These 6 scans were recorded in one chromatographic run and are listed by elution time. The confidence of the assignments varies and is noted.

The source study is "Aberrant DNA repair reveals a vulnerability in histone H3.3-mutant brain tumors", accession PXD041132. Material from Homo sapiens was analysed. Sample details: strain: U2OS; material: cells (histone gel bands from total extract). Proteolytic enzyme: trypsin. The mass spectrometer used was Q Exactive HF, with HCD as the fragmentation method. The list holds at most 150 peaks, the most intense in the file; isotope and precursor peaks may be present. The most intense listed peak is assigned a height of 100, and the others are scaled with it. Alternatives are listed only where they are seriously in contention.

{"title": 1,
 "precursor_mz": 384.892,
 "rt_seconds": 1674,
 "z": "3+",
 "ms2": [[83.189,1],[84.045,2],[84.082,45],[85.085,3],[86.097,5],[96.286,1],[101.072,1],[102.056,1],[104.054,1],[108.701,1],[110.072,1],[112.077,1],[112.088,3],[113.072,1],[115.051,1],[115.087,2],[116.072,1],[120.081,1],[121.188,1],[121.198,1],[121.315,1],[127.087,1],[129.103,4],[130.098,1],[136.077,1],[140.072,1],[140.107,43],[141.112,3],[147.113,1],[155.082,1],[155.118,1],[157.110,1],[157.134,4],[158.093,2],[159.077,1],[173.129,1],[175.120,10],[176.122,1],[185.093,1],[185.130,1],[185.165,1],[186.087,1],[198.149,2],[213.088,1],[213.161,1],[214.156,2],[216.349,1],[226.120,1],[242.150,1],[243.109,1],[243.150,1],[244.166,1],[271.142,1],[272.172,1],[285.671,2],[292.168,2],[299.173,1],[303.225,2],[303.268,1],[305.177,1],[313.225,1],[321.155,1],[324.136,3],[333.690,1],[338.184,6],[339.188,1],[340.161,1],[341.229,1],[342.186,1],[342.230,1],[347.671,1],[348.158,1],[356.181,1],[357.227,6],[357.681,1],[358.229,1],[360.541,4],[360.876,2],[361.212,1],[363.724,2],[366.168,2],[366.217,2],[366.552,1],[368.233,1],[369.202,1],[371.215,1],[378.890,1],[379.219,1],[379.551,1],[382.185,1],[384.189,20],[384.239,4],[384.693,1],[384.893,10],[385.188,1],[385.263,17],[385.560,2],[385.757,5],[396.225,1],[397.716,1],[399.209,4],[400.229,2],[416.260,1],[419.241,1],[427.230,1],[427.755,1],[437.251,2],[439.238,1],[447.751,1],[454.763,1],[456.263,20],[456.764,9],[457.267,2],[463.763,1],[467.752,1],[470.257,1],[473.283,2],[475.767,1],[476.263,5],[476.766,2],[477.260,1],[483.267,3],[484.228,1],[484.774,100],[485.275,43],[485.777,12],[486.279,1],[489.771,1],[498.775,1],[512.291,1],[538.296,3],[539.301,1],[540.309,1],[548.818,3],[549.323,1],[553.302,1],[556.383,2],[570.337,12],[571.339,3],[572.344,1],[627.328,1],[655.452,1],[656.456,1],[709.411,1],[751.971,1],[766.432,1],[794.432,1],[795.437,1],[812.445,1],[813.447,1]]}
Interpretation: K(prop)GGQRPGGK(prop)R
Probability: 80%
Not ruled out: (prop)-KGGQRPGGK(prop)R [5%]
The doubt is over which residue is modified.
Protein: Ribosome biogenesis regulatory protein homolog (RRS1, Q15050)
Fragment annotation for the first candidate:
- 84.05: imm(Q-NH3)
- 101.07: imm(Q)
- 112.09: imm(R-NH3)
- 115.05: int. GG
- 127.09: int. PG-CO
- 155.08: int. PG
- 157.11: y1-H2O
- 157.13: a1
- 158.09: y1-NH3
- 175.12: y1
- 176.12: y1 isotope
- 186.09: int. GQ
- 214.16: a2
- 242.15: b2
- 243.11: int. GGQ
- 243.15: b2 isotope
- 285.67: y5++
- 292.17: b5++
- 299.17: b3
- 341.23: y2-H2O
- 342.19: int. GQR
- 363.72: y6++
- 369.20: b7++
- 378.89: prec-H2O+++
- 379.22: prec-NH3+++
- 379.55: prec-NH3+++ isotope
- 384.89: prec+++
- 396.23: int. PGGK(prop)
- 397.72: b8++
- 399.21: int. GGQR
- 416.26: y3
- 419.24: y7-NH3++
- 427.23: b4
- 427.76: y7++
- 447.75: y8-NH3++
- 456.26: y8++
- 456.76: y8++ isotope
- 457.27: y8++ 2nd isotope
- 473.28: y4
- 476.26: y9-NH3++
- 476.77: y9-NH3++ isotope
- 484.77: y9++
- 485.28: y9++ isotope
- 485.78: y9++ 2nd isotope
- 486.28: y9++ 3rd isotope
- 489.77: b9++
- 553.30: y5-NH3
- 570.34: y5
- 571.34: y5 isotope
- 572.34: y5 2nd isotope
- 709.41: y6-NH3
- 766.43: a8
- 794.43: b8
- 795.44: b8 isotope

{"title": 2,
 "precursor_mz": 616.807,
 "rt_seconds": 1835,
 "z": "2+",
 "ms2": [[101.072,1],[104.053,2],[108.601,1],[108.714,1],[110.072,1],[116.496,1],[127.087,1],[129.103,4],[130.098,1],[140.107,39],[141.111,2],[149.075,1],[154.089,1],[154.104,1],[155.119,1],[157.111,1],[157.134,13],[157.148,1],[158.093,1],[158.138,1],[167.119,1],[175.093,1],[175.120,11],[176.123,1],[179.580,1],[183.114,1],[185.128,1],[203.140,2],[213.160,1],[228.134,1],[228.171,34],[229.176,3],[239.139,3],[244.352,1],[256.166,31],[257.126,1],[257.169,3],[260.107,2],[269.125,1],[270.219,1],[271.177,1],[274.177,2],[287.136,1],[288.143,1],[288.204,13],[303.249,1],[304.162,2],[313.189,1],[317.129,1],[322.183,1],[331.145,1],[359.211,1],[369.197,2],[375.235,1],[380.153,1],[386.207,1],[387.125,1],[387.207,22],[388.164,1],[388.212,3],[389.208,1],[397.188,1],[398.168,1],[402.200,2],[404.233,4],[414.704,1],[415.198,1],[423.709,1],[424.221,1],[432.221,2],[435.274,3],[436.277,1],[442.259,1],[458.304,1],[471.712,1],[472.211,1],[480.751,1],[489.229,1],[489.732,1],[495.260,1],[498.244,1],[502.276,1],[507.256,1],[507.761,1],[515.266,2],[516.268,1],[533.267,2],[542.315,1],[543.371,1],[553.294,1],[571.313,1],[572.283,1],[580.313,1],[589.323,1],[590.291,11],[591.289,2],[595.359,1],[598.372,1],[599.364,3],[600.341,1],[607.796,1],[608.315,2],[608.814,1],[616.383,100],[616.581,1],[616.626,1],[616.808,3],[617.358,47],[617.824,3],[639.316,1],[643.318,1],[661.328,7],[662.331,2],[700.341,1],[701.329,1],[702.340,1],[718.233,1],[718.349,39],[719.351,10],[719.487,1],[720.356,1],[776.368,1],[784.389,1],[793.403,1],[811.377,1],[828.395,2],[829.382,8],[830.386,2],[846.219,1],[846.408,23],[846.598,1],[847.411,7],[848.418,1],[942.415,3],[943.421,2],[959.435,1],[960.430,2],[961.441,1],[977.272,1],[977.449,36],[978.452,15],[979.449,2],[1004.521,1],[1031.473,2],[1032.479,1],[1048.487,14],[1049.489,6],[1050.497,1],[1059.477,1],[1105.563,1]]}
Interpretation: K(prop)AMQGAGTQER
Probability: 85%
Not ruled out: other [15%]
Calculated monoisotopic mass: 1231.5979 Da
Protein: Annexin A7 (ANXA7, P20073)
Fragment annotation:
- 101.07: imm(Q)
- 104.05: imm(M)
- 157.13: a1
- 158.09: y1-NH3
- 158.14: a1 isotope
- 175.12: y1
- 176.12: y1 isotope
- 228.17: a2
- 229.18: a2 isotope
- 239.14: b2-NH3
- 256.17: b2
- 257.13: int. QGA
- 257.17: b2 isotope
- 260.11: int. MQ
- 287.14: y2-NH3
- 304.16: y2
- 317.13: int. MQG
- 331.15: int. AMQ
- 359.21: a3
- 369.20: b3-H2O
- 387.21: b3
- 388.16: int. AMQG
- 388.21: b3 isotope
- 414.70: y8-H2O++
- 415.20: y3-NH3
- 423.71: y8++
- 432.22: y3
- 489.23: y9++
- 489.73: y9++ isotope
- 498.24: b4-NH3
- 515.27: b4
- 516.27: b4 isotope
- 533.27: y4
- 572.28: b5
- 590.29: y5
- 591.29: y5 isotope
- 607.80: prec-H2O++
- 616.81: prec++
- 661.33: y6
- 662.33: y6 isotope
- 700.34: b7
- 701.33: y7-NH3
- 718.35: y7
- 719.35: y7 isotope
- 720.36: y7 2nd isotope
- 828.40: y8-H2O
- 829.38: y8-NH3
- 830.39: y8-NH3 isotope
- 846.41: y8
- 847.41: y8 isotope
- 848.42: y8 2nd isotope
- 959.44: y9-H2O
- 960.43: y9-NH3
- 961.44: y9-NH3 isotope
- 977.45: y9
- 978.45: y9 isotope
- 979.45: y9 2nd isotope
- 1048.49: y10
- 1049.49: y10 isotope
- 1050.50: y10 2nd isotope

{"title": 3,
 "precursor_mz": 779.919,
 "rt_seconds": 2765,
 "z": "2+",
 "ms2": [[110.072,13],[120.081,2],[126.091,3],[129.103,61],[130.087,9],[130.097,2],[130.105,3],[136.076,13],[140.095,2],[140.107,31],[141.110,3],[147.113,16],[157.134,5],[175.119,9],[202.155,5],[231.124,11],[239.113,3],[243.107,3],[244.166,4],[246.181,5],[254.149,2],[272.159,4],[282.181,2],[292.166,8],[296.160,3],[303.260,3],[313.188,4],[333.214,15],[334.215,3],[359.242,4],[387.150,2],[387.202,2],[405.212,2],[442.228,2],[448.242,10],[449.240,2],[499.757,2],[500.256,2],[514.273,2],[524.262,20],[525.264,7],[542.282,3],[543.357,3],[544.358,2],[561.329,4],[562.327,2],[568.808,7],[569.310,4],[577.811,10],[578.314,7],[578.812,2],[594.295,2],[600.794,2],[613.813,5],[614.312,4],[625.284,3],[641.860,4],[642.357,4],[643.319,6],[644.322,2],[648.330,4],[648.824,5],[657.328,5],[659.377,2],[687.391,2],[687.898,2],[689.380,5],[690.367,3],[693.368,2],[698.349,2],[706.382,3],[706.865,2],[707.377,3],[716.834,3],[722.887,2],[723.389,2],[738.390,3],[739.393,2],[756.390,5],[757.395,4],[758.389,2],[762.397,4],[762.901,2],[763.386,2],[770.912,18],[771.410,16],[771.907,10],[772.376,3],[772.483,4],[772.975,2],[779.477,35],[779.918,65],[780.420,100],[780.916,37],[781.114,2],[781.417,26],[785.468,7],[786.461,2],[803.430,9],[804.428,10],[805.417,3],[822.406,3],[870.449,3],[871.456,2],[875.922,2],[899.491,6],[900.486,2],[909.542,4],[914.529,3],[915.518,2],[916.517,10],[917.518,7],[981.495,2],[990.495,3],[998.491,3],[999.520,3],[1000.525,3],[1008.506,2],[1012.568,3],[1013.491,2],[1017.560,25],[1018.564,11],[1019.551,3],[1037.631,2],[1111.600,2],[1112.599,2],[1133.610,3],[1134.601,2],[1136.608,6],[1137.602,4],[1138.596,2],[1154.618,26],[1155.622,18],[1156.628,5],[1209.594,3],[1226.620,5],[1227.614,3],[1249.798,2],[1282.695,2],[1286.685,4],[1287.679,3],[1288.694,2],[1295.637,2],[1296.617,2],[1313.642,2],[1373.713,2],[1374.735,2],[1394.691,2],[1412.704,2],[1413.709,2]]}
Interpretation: no confident match

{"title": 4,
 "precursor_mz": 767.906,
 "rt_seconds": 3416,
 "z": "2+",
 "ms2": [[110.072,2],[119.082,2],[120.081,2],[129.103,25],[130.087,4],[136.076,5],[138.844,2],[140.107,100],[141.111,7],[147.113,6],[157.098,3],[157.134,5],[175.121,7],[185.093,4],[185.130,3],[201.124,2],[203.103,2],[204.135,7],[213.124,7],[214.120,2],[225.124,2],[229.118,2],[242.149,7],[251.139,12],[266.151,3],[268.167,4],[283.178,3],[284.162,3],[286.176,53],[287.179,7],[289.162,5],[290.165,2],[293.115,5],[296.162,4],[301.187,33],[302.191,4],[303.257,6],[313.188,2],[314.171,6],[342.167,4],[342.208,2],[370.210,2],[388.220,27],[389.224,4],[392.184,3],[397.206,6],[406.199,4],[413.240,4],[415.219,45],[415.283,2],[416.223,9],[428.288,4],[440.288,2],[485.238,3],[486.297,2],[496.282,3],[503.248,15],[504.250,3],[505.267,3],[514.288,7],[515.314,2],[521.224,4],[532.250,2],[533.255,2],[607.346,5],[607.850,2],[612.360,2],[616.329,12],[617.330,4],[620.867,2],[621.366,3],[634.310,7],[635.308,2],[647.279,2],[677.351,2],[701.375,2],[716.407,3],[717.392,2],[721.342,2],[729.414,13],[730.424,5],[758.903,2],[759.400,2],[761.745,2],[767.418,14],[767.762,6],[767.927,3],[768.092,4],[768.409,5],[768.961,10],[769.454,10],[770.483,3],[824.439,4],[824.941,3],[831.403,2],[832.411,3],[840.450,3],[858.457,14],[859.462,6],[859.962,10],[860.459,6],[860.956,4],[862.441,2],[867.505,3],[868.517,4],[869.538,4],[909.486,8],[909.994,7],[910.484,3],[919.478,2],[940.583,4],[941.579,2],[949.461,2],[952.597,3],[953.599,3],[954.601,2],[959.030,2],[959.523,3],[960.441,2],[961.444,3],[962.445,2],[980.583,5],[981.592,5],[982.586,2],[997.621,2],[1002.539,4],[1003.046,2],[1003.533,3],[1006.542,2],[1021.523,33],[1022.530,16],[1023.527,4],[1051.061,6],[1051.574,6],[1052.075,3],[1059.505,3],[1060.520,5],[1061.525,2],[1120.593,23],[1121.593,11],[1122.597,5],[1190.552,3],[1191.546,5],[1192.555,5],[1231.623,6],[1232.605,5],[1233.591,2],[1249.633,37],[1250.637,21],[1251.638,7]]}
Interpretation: TK(prop)EVYELLDSPGK
Probability: 90%
Not ruled out: nothing close
Calculated monoisotopic mass: 1533.7926 Da
Protein: Bifunctional phosphoribosylaminoimidazole carboxylase/phosphoribosylaminoimidazole succinocarboxamide synthetase (PAICS, P22234)
Fragment annotation:
- 129.10: y1-H2O
- 130.09: y1-NH3
- 136.08: imm(Y)
- 147.11: y1
- 157.10: int. SP-CO
- 185.09: int. SP
- 201.12: int. EV-CO
- 204.14: y2
- 229.12: int. EV
- 268.17: b2-H2O
- 283.18: y3-H2O
- 284.16: y3-NH3
- 286.18: b2
- 287.18: b2 isotope
- 293.12: int. YE
- 296.16: int. K(prop)E-H2O
- 301.19: y3
- 302.19: y3 isotope
- 314.17: int. K(prop)E
- 370.21: y4-H2O
- 388.22: y4
- 389.22: y4 isotope
- 392.18: int. EVY
- 397.21: b3-H2O
- 406.20: int. YEL
- 413.24: int. K(prop)EV
- 415.22: b3
- 416.22: b3 isotope
- 485.24: y5-H2O
- 486.30: a4
- 496.28: b4-H2O
- 503.25: y5
- 504.25: y5 isotope
- 505.27: int. VYEL
- 514.29: b4
- 521.22: int. EVYE
- 616.33: y6
- 617.33: y6 isotope
- 677.35: b5
- 729.41: y7
- 730.42: y7 isotope
- 758.90: prec-H2O++
- 759.40: prec-H2O++ isotope
- 840.45: y8-H2O
- 858.46: y8
- 859.46: y8 isotope
- 860.46: y8 2nd isotope
- 919.48: b7
- 1021.52: y9
- 1022.53: y9 isotope
- 1023.53: y9 2nd isotope
- 1120.59: y10
- 1121.59: y10 isotope
- 1122.60: y10 2nd isotope
- 1231.62: y11-H2O
- 1232.61: y11-NH3
- 1249.63: y11
- 1250.64: y11 isotope
- 1251.64: y11 2nd isotope

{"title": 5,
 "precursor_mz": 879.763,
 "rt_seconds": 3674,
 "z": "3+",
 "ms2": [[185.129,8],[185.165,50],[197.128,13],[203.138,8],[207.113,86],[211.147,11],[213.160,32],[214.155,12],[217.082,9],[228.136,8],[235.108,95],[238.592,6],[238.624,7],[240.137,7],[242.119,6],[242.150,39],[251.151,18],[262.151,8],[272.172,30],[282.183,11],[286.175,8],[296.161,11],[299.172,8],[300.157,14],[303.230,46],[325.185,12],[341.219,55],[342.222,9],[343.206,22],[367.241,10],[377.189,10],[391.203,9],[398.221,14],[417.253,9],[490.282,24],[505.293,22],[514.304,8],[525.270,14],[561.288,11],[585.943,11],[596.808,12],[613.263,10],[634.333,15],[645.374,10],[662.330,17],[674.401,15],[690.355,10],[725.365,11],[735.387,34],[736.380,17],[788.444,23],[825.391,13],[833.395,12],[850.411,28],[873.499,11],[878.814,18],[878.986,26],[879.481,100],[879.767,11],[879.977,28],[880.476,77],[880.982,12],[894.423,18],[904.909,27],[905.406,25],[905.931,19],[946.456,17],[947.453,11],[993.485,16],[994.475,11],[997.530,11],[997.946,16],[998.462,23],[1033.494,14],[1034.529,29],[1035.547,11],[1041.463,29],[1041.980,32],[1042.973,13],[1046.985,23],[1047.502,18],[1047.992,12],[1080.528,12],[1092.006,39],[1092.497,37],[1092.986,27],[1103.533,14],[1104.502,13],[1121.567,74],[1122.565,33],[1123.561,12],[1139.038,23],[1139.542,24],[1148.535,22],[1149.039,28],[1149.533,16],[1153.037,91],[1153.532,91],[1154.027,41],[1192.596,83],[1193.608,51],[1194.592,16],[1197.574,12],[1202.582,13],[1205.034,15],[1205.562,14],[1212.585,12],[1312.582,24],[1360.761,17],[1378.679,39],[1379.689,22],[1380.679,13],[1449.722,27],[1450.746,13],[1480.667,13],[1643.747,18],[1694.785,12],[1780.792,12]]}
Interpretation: VLQLTSWDEDAWASK(prop)DTEAMKR selected as M+1
Probability: 90%
Not ruled out: nothing close
Calculated monoisotopic mass: 2635.2588 Da
Protein: Vinculin (VCL, P18206)
Fragment annotation:
- 185.17: a2
- 213.16: b2
- 341.22: b3
- 342.22: b3 isotope
- 505.29: y4
- 561.29: y9++
- 596.81: y10++
- 634.33: y5
- 725.37: y12++
- 735.39: y6
- 833.40: y7-NH3
- 850.41: y7
- 904.91: y15++
- 905.41: y15++ isotope
- 997.95: y16++
- 1034.53: y8
- 1041.46: y17++
- 1092.01: y18++
- 1121.57: y9
- 1122.57: y9 isotope
- 1123.56: y9 2nd isotope
- 1148.54: y19++
- 1149.04: y19++ isotope
- 1149.53: y19++ 2nd isotope
- 1192.60: y10
- 1193.61: y10 isotope
- 1378.68: y11
- 1379.69: y11 isotope
- 1449.72: y12

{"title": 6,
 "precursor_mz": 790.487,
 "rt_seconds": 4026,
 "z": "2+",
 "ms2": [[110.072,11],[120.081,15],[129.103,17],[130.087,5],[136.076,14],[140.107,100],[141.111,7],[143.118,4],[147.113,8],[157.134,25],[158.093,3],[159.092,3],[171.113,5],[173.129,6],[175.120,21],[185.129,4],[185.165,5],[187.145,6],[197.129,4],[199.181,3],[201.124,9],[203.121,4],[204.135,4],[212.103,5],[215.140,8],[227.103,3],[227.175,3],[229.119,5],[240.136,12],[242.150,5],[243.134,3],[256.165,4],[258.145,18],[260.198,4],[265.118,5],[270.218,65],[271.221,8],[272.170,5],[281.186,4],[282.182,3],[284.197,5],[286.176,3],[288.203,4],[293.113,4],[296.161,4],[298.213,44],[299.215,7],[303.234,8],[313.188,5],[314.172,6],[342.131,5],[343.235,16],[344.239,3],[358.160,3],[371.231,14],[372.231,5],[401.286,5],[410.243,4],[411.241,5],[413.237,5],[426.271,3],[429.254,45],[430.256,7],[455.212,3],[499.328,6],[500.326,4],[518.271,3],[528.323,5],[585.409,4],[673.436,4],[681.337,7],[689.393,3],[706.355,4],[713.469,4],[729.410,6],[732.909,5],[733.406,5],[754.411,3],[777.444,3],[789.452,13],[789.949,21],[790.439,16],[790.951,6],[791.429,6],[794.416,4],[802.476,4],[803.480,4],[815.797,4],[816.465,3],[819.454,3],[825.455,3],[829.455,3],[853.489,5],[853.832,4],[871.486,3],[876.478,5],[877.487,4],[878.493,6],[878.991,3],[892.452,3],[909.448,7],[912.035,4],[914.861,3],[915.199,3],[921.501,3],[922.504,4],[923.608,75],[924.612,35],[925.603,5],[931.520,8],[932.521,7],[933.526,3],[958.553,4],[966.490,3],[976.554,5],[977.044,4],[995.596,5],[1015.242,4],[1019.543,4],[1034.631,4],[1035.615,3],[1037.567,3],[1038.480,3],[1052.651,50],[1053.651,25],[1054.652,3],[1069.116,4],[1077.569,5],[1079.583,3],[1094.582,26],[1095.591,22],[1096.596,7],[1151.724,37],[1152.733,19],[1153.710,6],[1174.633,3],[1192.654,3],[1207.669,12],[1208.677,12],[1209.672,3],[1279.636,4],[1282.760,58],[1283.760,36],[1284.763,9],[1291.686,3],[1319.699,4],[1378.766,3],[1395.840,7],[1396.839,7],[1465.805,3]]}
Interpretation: K(prop)LMVEPLQAILIR
Probability: 90%
Not ruled out: nothing close
Calculated monoisotopic mass: 1578.9531 Da
Protein: Cullin-2 (CUL2, Q13617)
Fragment annotation:
- 157.13: a1
- 158.09: y1-NH3
- 175.12: y1
- 185.13: int. AI
- 199.18: int. IL-CO
- 201.12: int. VE-CO
- 227.10: int. EP
- 227.18: int. IL
- 229.12: int. VE
- 242.15: int. LQ
- 270.22: a2
- 271.22: a2 isotope
- 281.19: b2-NH3
- 288.20: y2
- 298.21: b2
- 299.22: b2 isotope
- 313.19: int. LQA
- 401.29: y3
- 410.24: int. PLQA
- 411.24: b3-H2O
- 426.27: int. LQAI
- 429.25: b3
- 430.26: b3 isotope
- 500.33: a4
- 528.32: b4
- 585.41: y5
- 713.47: y6
- 754.41: b6
- 923.61: y8
- 924.61: y8 isotope
- 1034.63: y9-H2O
- 1035.62: y9-NH3
- 1052.65: y9
- 1053.65: y9 isotope
- 1054.65: y9 2nd isotope
- 1151.72: y10
- 1152.73: y10 isotope
- 1282.76: y11
- 1283.76: y11 isotope
- 1284.76: y11 2nd isotope
- 1395.84: y12
- 1396.84: y12 isotope